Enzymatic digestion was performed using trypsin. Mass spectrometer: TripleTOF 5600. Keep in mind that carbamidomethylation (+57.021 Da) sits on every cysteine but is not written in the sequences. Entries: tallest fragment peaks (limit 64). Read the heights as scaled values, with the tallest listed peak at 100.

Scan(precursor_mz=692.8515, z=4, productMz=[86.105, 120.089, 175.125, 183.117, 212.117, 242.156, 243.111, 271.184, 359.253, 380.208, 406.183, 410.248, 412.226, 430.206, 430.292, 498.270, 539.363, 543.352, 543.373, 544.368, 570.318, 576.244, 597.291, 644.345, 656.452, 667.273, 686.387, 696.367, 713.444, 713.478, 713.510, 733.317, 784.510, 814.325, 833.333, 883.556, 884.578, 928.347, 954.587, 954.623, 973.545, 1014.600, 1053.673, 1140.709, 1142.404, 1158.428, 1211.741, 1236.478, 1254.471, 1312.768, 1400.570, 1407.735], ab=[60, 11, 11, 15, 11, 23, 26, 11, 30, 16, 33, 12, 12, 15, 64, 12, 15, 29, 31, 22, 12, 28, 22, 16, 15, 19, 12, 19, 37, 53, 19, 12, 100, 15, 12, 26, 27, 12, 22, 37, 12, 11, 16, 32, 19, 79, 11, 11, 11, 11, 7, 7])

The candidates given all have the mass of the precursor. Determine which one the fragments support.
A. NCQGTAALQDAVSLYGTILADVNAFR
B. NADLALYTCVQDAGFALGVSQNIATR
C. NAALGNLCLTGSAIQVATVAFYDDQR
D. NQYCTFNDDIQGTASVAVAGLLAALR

Answer: D
Matching b and y ions: 0 for A, 0 for B, 0 for C and 13 for D.

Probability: 0.99
Matched peaks:
- 543.35: y(5)
- 656.45: y(6)
- 713.48: y(7)
- 784.51: y(8)
- 883.56: y(9)
- 954.62: y(10)
- 1053.67: y(11)
- 1140.71: y(12)
- 1211.74: y(13)
- 243.11: b(2)
- 406.18: b(3)
- 814.33: b(6)
- 928.35: b(7)
- 1158.43: b(9)
- 271.18: y(2)-17
- 1254.47: b(10)-17